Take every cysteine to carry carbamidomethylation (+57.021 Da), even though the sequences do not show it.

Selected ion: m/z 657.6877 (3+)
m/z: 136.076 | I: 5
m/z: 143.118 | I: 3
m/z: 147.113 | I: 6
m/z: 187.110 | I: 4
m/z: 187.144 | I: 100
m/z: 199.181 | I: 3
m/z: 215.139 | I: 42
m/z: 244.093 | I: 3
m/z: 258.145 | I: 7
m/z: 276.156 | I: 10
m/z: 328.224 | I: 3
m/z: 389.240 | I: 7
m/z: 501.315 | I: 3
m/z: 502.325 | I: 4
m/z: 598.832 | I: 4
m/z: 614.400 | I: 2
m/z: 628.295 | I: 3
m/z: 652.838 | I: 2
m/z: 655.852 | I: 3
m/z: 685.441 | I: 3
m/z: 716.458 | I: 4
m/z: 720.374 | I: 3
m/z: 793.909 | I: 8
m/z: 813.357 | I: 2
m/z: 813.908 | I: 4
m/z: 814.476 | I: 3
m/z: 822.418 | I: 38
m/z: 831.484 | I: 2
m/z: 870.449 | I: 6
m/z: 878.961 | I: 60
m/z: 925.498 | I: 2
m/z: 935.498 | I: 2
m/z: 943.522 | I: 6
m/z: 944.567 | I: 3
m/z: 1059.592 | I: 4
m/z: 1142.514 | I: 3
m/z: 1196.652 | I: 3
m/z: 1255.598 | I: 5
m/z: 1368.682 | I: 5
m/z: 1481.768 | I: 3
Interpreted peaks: 147.113 -> y1 +K, 276.156 -> y2 +E, 389.240 -> y3 +I, 502.325 -> y4 +L, 716.458 -> y6 +TL, 831.484 -> y7 +D, 944.567 -> y8 +L, 1059.592 -> y9 +D, 1196.652 -> y10 +H, 598.832 -> y10++, 655.852 -> y11++ +N, 720.374 -> y12++ +E, 793.909 -> y13++ +F, 822.418 -> y14++ +G, 878.961 -> y15++ +L, 935.498 -> y16++ +L, 215.139 -> b2 +TL, 328.224 -> b3 +L, 1255.598 -> b11, 258.145 -> y2-H2O, 813.908 -> y14-NH3++, 870.449 -> y15-NH3++, 187.144 -> a2, 244.093 -> int. EN
Suggested sequence: TLLGFENHDLDTLLIEK
Confidence: high
Chemical formula: C89H143N21O29
Precursor error: +2.6 ppm
Matched intensity: 86%
Bond coverage: 15 of 16
Species: Pristionchus pacificus
Precursor neutral mass: 1970.041 Da

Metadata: Organisms in this study: Caenorhabditis briggsae and Pristionchus pacificus. The study tests whether the nematode GTSF-1 binds the RNA-dependent RNA polymerase RRF-3, rather than PIWI, across nematode species, and maps the binding domain. Immunoprecipitation with mass spectrometry of GTSF-1 from gravid adult lysates of C. briggsae and P. pacificus was compared with rabbit IgG control pull-downs or gtsf-1 deletion animals, with 4 biological replicates. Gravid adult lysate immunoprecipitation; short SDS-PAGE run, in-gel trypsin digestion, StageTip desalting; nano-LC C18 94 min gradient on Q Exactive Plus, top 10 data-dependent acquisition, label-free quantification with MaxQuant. The sample: material: whole animals (gravid adults); genotype: wild type; treatment: IgG control (rabbit IgG); time: adult; extract: immunoprecipitation. The sample was digested using trypsin. Fragmentation by HCD; spectra measured on Q Exactive Plus.